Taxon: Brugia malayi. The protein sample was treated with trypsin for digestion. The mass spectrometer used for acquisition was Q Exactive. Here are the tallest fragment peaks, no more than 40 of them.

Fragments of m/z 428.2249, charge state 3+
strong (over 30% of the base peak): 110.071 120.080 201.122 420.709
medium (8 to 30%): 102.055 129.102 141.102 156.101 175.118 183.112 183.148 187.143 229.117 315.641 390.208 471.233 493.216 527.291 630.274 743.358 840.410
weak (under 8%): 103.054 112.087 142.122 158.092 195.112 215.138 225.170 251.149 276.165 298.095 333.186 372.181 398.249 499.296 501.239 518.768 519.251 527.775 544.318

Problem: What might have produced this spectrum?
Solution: DLLTPLHC[+57.0215]ASR
Match confidence: 0.99

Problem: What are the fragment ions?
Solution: Imm-H = 110.071, Imm-R-NH3 = 112.087, y1-NH3+ = 158.092, y1+ = 175.118, internal LT-CO = 187.143, a2+ = 201.122, internal LT = 215.138, b2+ = 229.117, internal LH = 251.149, internal HC[+57.0215] = 298.095, y5++ = 315.641, y3+ = 333.186, y6++ = 372.181, y7++ = 420.709, y8++ = 471.233, y4+ = 493.216, y9-H2O++ = 518.768, y9++ = 527.775, y5+ = 630.274, y6+ = 743.358, y7+ = 840.410
Further peaks fit a co-eluting peptide: RIQEKEEEFENTR [z=4] - y2+ = 276.165, y3+ = 390.208, b3+ = 398.249, y4+ = 519.251, b4+ = 527.291